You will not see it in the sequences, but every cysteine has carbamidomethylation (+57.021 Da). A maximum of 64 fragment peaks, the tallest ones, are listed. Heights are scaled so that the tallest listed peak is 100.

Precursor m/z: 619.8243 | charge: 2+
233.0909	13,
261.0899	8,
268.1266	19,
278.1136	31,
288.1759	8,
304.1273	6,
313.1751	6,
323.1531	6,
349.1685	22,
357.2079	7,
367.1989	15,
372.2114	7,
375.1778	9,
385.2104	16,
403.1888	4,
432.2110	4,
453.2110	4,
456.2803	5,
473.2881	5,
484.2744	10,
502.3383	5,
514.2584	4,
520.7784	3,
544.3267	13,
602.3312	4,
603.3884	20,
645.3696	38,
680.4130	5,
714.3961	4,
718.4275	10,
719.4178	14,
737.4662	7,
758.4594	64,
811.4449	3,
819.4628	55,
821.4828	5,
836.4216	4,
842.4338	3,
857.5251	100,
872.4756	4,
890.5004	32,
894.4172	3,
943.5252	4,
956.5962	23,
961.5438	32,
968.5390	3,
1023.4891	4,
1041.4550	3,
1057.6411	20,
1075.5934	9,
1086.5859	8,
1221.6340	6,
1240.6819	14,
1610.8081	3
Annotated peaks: 502.3383 [y4]; 603.3884 [y5 +T]; 718.4275 [y6 +D]; 819.4628 [y7 +T]; 890.5004 [y8 +A]; 961.5438 [y9 +A]; 1075.5934 [y10 +N]; 278.1136 [b2 +YN]; 872.4756 [y8-H2O]; 943.5252 [y9-H2O]; 261.0899 [b2-NH3]
Top candidate: YNAATDTLTLR
Estimated confidence: confident
PTMs: none
Calculated monoisotopic mass: 1237.6303 Da
Share of listed intensity explained: 29%
Bonds covered: 7 of 10
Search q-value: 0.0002
Protein: LOC100127340 protein (mrps35.L, A9JS90)
Location: 203-213
Taxon: Xenopus laevis
Observed mass: 1237.634 Da
Order not shown by the fragments: L8-R11

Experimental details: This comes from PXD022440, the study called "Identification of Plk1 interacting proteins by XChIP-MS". Sampled organism(s): Xenopus laevis. Experimental condition: material: chromatin immunoprecipitate from sperm nuclei replicated in egg extract; extract: formaldehyde cross-linked chromatin immunoprecipitation, in-gel tryptic digest. Cleaved with trypsin. Note that the instrument was TripleTOF 4600.